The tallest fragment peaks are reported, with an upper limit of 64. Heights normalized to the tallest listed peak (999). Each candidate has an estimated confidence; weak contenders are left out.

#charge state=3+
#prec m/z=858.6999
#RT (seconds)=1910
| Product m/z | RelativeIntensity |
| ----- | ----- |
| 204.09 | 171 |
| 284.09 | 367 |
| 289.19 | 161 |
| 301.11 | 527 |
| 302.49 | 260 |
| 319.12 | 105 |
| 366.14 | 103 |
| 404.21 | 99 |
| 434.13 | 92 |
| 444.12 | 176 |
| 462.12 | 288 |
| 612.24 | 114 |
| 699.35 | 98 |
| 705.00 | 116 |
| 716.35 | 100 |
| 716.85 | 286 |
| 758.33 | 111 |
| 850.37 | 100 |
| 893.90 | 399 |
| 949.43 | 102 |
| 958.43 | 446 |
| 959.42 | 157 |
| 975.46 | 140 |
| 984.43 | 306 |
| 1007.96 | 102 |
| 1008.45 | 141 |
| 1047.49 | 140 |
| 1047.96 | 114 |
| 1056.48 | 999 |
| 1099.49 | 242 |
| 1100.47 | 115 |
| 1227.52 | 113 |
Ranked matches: {"EGDC(cam)PVQ(deam)SGKTWQDC(cam)EYKDAAK isolated at M+1": 0.90}
Elemental formula: C107H161N29O41S2; Monoisotopic mass: 2572.0846 Da; Backbone bonds with an ion: 10 of 21; From protein: Kininogen-1 (KNG1, P01042); Position in protein: 80-101; Measured neutral mass: 2573.078 Da (M+1 peak)
Fragment ions: 289.19 y3, 404.21 y4, 984.43 y8, 1099.49 y9, 1227.52 y10, 850.37 y14(2+), 893.90 y15(2+), 958.43 y16(2+), 1007.96 y17(2+), 1056.48 y18(2+), 462.12 b4, 949.43 y16-H2O(2+), 1047.49 y18-H2O(2+), 1047.96 y18-NH3(2+), 284.09 b3-H2O, 444.12 b4-H2O, 434.13 a4, 1008.45 y17(2+) isotope

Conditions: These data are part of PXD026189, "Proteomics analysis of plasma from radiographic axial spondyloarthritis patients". This sample is of Homo sapiens origin. Plasma depleted of six abundant proteins (Hu6 affinity cartridge), short SDS-PAGE migration, single band excised, trypsin digestion, label-free LC-MS/MS on Q Exactive HF. Sample conditions: material: depleted plasma; treatment: adalimumab; clinical group: axial spondyloarthritis, responder. Digested with trypsin. Acquisition instrument: Q Exactive HF.